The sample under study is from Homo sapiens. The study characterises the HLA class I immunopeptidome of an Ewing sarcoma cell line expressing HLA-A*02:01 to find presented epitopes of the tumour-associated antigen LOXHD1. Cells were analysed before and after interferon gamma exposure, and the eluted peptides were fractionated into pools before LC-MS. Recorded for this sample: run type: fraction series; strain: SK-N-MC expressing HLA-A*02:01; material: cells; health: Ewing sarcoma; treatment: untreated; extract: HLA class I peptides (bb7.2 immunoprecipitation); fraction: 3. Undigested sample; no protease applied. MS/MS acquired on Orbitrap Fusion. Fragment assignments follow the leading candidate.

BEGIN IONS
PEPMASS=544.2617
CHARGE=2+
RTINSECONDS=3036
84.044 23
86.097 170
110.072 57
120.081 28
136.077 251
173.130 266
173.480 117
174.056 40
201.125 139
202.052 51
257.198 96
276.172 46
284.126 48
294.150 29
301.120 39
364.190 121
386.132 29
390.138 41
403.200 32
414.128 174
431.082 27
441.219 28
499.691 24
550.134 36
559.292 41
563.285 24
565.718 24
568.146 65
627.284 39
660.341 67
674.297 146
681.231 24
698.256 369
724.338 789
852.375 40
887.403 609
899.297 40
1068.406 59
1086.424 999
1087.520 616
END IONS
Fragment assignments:
immonium E-H2O 84.04
immonium L/I 86.10
immonium F 120.08
immonium Y 136.08
a2 173.13
b2 201.13
internal FK 276.17
internal PGE 284.13
y2 294.15
b3 364.19
y3 441.22
internal PGEFK 559.29
y5-CH4SO 563.29
y5 627.28
y6-CH4SO 660.34
y6 724.34
y7 887.40
parent 1087.52
Rank 1: SIYPGEFKM(ox)
P(correct): 99%
Molecular formula: C50H74N10O15S
Theoretical neutral mass: 1086.5056 Da
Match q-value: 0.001
From protein: Enhancer of polycomb homolog 1 (EPC1, Q9H2F5)
Residues: 88-96
Organism: Homo sapiens
Order taken from the database: S1-I2, G5-E6, K8-M9